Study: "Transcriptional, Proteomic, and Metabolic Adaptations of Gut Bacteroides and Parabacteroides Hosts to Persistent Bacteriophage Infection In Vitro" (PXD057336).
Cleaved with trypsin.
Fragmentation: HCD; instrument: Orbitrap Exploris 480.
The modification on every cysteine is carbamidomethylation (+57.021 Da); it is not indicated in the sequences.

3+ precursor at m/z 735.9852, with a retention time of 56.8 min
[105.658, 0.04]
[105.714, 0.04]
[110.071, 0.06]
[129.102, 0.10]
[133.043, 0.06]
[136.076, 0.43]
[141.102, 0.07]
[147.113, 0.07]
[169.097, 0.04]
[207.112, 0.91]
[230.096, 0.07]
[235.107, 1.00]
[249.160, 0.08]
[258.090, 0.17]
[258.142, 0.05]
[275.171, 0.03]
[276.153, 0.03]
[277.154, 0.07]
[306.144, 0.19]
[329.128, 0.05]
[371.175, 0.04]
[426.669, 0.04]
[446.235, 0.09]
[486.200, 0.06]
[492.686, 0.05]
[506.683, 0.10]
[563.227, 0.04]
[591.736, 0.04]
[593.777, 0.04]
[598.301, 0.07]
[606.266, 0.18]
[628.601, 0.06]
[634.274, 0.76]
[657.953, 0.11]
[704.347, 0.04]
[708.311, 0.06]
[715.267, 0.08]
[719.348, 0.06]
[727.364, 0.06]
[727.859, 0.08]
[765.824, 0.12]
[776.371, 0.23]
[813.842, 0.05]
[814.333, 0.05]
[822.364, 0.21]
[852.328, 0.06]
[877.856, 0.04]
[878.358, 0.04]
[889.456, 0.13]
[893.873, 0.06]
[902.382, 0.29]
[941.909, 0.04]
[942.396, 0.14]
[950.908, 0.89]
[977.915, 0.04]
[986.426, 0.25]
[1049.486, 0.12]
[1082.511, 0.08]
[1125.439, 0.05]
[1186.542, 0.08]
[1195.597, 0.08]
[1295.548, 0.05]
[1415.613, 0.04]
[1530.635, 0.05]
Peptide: AYAPCIDNDHCLGICGNQK
Match probability: 99%
Other possibilities: none in contention
Modifications: only the fixed ones
Chemical formula: C90H140N28O31S3
Explained intensity: 85%
Backbone bonds with an ion: 15 of 18
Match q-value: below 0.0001
Stretches of unproven order: A1-Y2, N8-D9, G16-N17
Peak assignments: 110.071 -> imm(H) | 129.102 -> y1-H2O | 133.043 -> imm(C(cam)) | 136.076 -> imm(Y) | 141.102 -> int AP-CO | 147.113 -> y1 | 169.097 -> int AP | 207.112 -> a2 | 230.096 -> int PC-CO | 235.107 -> b2 | 258.090 -> int PC | 258.142 -> y2-NH3 | 275.171 -> y2 | 306.144 -> b3 | 329.128 -> int APC | 371.175 -> int PCI | 446.235 -> y4 | 486.200 -> int PCID | 563.227 -> b5 | 593.777 -> y10^2 | 606.266 -> y5 | 634.274 -> y16^3 | 657.953 -> y17^3 | 708.311 -> y12^2 | 715.267 -> int PCIDND | 719.348 -> y6 | 765.824 -> y13^2 | 776.371 -> y7 | 822.364 -> y14^2 | 889.456 -> y8 | 893.873 -> y15-NH3^2 | 902.382 -> y15^2 | 941.909 -> y16-H2O^2 | 942.396 -> y16-NH3^2 | 950.908 -> y16^2 | 977.915 -> y17-NH3^2 | 986.426 -> y17^2 | 1049.486 -> y9 | 1186.542 -> y10 | 1415.613 -> y12 | 1530.635 -> y13